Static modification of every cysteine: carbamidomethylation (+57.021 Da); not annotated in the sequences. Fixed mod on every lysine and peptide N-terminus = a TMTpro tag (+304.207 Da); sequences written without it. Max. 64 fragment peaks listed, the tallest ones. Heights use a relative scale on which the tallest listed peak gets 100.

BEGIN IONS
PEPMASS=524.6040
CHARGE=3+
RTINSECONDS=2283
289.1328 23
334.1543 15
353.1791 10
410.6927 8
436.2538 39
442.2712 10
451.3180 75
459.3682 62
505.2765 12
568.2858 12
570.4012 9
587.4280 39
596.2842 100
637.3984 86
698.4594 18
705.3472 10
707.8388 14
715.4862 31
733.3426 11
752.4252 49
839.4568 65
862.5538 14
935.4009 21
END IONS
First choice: MCHSDWK [99%]
Formula: C56[13C]14H108N14[15N]4O18S2 | Theoretical neutral mass: 1570.7881 Da | Precursor error: +1.3 ppm | Share of listed intensity explained: 65% | Cleavages seen: 6 of 6 | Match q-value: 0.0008 | Source protein: Collagen alpha-1(I) chain (COL1A1, P02452) | Organism: Homo sapiens
Labelled peaks:
b4 2+ 410.6927
b1 436.2538
y1 451.3180
a2 568.2858
b2 596.2842
y2 637.3984
a3 705.3472
b3 733.3426
y3 752.4252
y4 839.4568
b5 935.4009

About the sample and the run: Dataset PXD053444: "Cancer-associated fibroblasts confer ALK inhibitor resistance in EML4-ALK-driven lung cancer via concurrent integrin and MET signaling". Species of origin: Homo sapiens. The sample: run type: fraction series; extract: whole proteome (no phospho-enrichment); tmt channels: vehicle (DMSO) or ALK inhibitor (AL1), monoculture or coculture with fibroblasts, 4 replicates each; fraction: 18. For digestion, trypsin was used. Source instrument: Q Exactive.